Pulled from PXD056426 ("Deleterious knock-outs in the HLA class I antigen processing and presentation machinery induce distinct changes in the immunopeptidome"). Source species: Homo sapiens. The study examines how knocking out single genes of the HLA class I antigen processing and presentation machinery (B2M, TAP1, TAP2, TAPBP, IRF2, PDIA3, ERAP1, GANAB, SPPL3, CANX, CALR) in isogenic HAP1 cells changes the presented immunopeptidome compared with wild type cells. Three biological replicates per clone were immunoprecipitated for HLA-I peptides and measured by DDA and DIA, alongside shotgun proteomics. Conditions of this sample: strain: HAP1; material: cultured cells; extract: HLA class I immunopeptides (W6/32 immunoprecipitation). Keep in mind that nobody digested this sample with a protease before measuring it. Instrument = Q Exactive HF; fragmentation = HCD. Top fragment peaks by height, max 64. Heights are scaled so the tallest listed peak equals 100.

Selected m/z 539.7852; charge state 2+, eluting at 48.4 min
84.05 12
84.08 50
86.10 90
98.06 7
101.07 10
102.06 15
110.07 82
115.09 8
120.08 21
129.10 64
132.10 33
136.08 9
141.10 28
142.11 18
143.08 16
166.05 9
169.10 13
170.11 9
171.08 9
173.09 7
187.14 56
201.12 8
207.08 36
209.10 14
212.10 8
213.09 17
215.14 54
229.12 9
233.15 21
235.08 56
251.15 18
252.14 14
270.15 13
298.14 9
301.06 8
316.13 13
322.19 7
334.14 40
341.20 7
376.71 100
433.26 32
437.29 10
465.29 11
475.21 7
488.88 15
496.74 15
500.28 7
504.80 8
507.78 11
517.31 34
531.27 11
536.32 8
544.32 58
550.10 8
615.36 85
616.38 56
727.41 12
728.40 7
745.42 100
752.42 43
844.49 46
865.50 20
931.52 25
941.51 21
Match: M(ox)SVEVRQTL
Certainty: 0.99
Also possible: none in contention
Modified residues: oxidation on M1
Elemental formula: C44H79N13O16S
Calculated mass: 1077.5488 Da
Share of listed intensity explained: 43%
Taxon: Homo sapiens
Neutral mass: 1077.556 Da
Residues the ladder does not order: R6-Q7
Peak annotations:
84.05 → imm E-H2O
86.10 → imm L/I
101.07 → imm Q
102.06 → imm E
132.10 → y1
171.08 → b2-CH4SO
207.08 → a2
215.14 → y2-H2O
233.15 → y2
235.08 → b2
270.15 → b3-CH4SO
316.13 → b3-H2O
334.14 → b3
500.28 → y4-NH3
507.78 → prec-CH4SO++
517.31 → y4
531.27 → prec-NH3++
616.38 → y5
727.41 → y6-H2O
728.40 → y6-NH3
745.42 → y6
844.49 → y7
931.52 → y8
Likely interfering peptide: TLLHAGGLARA (2+, m/z 540.32): b4 465.29, b5 536.32, y6 544.32, y7 615.36, y8 752.42, y9 865.50